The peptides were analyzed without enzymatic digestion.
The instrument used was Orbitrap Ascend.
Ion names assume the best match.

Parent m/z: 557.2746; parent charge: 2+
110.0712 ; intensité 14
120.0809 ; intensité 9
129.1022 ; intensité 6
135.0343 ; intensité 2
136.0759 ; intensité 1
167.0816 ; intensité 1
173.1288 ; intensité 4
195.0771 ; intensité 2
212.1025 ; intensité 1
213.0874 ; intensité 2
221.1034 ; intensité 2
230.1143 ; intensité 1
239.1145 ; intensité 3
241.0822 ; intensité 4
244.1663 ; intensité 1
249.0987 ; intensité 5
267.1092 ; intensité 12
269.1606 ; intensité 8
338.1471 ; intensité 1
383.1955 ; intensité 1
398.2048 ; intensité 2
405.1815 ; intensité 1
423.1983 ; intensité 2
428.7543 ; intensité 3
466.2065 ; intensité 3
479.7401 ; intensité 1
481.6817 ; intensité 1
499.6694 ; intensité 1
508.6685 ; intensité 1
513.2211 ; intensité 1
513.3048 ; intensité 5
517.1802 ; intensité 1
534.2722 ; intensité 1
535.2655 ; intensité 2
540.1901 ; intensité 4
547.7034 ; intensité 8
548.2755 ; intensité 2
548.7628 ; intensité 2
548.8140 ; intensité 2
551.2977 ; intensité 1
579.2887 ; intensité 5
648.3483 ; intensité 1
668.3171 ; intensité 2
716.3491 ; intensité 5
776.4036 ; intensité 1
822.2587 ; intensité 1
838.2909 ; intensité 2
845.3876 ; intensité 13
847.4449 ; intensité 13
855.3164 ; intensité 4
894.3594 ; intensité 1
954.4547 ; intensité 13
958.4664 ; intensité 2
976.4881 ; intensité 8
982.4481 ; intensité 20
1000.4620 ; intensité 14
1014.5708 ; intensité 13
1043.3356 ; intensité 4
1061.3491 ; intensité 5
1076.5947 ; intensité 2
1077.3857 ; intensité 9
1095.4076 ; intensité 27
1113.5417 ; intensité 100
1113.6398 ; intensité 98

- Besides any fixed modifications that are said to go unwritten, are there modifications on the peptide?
  No.

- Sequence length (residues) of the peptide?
  9 residues.

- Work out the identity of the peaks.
  - y2, 269.1606
- y3, 398.2048
- y4, 535.2655
- y5, 648.3483
- y6, 776.4036
- y7, 847.4449
- y8, 976.4881
- b2, 267.1092
- b3, 338.1471
- b4, 466.2065
- b5, 579.2887
- b6, 716.3491
- b7, 845.3876
- b7 2+, 423.1983
- b8, 982.4481
- y8-H2O, 958.4664
- y8-H2O 2+, 479.7401
- b2-H2O, 249.0987
- a2, 239.1145
- a5, 551.2977
- a8, 954.4547
- parent-H2O 2+, 548.2755
- parent-NH3 2+, 548.7628
- parent, 1113.5417
- immonium H, 110.0712

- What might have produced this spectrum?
  HEAQLHEHI (very high, 99%)

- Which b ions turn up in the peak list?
  b2, b3, b4, b5, b6, b7 and b8.